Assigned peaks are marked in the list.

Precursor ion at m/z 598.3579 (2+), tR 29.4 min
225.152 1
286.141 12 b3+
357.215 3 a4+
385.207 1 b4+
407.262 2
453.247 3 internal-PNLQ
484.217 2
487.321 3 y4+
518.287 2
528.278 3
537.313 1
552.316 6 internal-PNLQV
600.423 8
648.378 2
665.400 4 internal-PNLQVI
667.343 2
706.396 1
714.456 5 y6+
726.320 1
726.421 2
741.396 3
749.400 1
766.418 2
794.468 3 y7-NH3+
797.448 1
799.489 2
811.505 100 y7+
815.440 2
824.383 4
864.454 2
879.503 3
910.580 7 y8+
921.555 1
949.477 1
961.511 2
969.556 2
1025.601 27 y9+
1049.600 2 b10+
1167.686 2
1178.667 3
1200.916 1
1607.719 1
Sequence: AVDVPNLQVIK
P(correct): 0.99
Lower-ranked matches: none found
PTMs: none; Formula: C54H94N14O16; Calculated monoisotopic mass: 1194.6972 Da; Error: +3.4 ppm; Backbone bonds with an ion: 6 of 10; Peptide ends: one end was not made by the enzyme; Order not fixed by the main ion series: A1-V2, N6-L7, Q8-I10

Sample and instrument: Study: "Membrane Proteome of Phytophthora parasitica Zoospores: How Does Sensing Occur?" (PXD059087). The material is from Phytophthora nicotianae. The sample: material: zoospore flagella membrane fraction; time: zoospore stage; medium: V8 liquid medium, then 2% water agar for 7 days, zoospores released in water; extract: membrane-enriched (Mem-PER), SDS-PAGE gel band in-gel tryptic digest. The proteins had been digested by trypsin. Instrument used: timsTOF Pro.